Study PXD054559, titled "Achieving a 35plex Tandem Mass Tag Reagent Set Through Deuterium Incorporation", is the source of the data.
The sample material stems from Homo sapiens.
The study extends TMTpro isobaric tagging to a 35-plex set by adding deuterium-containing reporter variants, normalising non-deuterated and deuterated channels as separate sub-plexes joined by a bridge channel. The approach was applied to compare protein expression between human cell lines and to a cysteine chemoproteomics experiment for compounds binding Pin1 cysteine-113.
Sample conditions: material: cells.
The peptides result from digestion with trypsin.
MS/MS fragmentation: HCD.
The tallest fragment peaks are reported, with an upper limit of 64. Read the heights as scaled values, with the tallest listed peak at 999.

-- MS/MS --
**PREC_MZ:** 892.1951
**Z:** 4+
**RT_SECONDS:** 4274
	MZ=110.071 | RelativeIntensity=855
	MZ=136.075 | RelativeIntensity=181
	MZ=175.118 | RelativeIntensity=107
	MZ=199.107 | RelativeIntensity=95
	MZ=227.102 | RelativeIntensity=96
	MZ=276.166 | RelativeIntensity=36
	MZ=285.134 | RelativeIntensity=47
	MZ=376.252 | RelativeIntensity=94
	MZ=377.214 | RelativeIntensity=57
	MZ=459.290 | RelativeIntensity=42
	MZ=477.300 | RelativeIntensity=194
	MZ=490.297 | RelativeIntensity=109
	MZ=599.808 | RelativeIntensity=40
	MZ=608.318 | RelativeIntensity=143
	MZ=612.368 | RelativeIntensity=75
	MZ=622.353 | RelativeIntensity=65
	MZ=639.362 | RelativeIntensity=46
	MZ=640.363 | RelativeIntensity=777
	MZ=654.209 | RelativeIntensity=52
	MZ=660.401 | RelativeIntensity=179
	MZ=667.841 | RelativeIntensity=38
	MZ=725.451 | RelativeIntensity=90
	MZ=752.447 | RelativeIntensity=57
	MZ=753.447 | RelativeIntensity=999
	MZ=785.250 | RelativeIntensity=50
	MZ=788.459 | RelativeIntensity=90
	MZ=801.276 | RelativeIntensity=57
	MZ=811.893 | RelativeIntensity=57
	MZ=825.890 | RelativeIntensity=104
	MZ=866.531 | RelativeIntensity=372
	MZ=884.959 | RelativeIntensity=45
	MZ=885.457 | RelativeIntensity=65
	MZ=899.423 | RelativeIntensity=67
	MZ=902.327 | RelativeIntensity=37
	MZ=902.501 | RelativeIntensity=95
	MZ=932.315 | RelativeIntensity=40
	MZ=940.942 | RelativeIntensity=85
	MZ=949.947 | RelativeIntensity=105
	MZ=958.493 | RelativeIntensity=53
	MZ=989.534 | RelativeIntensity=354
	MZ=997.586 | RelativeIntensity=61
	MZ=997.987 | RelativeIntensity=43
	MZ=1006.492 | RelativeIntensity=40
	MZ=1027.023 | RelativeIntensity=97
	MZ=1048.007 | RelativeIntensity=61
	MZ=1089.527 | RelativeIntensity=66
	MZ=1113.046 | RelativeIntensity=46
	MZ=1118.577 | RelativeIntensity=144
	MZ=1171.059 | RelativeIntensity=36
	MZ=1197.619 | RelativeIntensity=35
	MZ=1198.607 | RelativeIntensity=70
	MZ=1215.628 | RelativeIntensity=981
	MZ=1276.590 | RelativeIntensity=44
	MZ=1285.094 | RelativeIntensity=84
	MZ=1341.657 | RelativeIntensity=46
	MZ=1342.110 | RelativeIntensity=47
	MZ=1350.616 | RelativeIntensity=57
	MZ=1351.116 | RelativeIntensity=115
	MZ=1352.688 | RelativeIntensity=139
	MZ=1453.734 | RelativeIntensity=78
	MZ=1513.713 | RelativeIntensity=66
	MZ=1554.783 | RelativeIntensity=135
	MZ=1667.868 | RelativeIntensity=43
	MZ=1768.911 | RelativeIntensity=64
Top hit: (+304.21)-ATYLIMGGDDGDHFTITTHPESNQGILTTR (99%)
Explained intensity: 93%; Bonds covered: 24 of 29; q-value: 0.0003; Protein match: Cadherin-3 (CDH3, P22223); Location: 364-393; Species: Homo sapiens; Observed mass: 3564.751 Da; Residues the ladder does not order: G7-D10, G11-D12, G25-I26
Peak labels: y1 = 175.118; y2 = 276.166; y3 = 377.214; y4 = 490.297; y6 = 660.401; y7 = 788.459; y8 = 902.501; y9 = 989.534; y10 = 1118.577; y11 = 1215.628; y11²⁺ = 608.318; y12 = 1352.688; y13 = 1453.734; y14 = 1554.783; y15 = 1667.868; y16 = 1768.911; y16²⁺ = 884.959; y17²⁺ = 958.493; y18²⁺ = 1027.023; y20²⁺ = 1113.046; y24²⁺ = 1285.094; y25²⁺ = 1350.616; b1 = 376.252; b2 = 477.300; b3 = 640.363; b4 = 753.447; b5 = 866.531; b10 = 1341.657; b12 = 1513.713; b13²⁺ = 825.890; b14²⁺ = 899.423; b15²⁺ = 949.947; b16²⁺ = 1006.492; y11-H2O = 1197.619; y11-NH3 = 1198.607; y11-NH3²⁺ = 599.808; y12-H2O²⁺ = 667.841; y24-NH3²⁺ = 1276.590; y25-NH3²⁺ = 1342.110; b2-H2O = 459.290; b3-H2O = 622.353; b15-H2O²⁺ = 940.942; b17-H2O²⁺ = 1048.007; a3 = 612.368; a4 = 725.451; int. PE-CO = 199.107; int. PE = 227.102; int. HF = 285.134; imm. H = 110.071; imm. Y = 136.075; y16²⁺ M+1 = 885.457; y25²⁺ M+1 = 1351.116